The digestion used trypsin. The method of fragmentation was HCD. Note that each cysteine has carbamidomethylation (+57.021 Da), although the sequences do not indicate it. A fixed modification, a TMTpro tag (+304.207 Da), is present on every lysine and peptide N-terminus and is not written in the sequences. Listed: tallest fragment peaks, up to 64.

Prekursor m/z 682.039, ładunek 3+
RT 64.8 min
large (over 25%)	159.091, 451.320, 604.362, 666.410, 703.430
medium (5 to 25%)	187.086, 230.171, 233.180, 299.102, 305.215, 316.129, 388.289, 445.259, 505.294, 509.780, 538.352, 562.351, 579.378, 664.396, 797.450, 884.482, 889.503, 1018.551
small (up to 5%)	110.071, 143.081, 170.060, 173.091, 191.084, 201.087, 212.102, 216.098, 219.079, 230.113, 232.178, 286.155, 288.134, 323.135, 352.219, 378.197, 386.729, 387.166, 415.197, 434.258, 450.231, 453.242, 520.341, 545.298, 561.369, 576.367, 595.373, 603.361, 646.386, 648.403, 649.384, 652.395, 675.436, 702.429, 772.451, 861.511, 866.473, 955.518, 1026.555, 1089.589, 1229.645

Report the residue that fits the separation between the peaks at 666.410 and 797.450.
The gap equals 131.040 and corresponds to methionine (M), which has a residue mass of 131.040.

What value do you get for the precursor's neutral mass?
Neutral mass = 3 × (m/z − 1.00728) = 2043.095 Da.

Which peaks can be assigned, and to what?
int AA = 143.081, immonium W = 159.091, int EA-CO = 173.091, int SM-CO = 191.084, int EA = 201.087, int AAS-H2O = 212.102, int SQ = 216.098, int SM = 219.079, int AAS = 230.113, int VW = 286.155, int WE-CO = 288.134, intact tag = 305.215, int WE = 316.129, int WEA = 387.166, int VWE = 415.197, b1 = 434.258, y1 = 451.320, b2 = 505.294, y2-H2O = 561.369, y2-NH3 = 562.351, a3 = 576.367, y2 = 579.378, b3 = 604.362, y3-H2O = 648.403, y3-NH3 = 649.384, y3 = 666.410, a4 = 675.436, b4 = 703.430, y4 = 797.450, a5 = 861.511, y5-H2O = 866.473, y5 = 884.482, b5 = 889.503, y6 = 955.518, b6 = 1018.551, y7 = 1026.555, b7 = 1089.589, b9-H2O = 1229.645

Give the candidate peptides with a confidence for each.
EAVVWEAASMSQK
Confidence: secure
Could also be: none in contention

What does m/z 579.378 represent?
It is y2 at m/z 579.378: the last 2 residues (QK), charge 1+.

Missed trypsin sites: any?
Zero missed sites.

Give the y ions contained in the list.
y1, y2, y3, y4, y5, y6 and y7.

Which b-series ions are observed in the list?
b1, b2, b3, b4, b5, b6 and b7.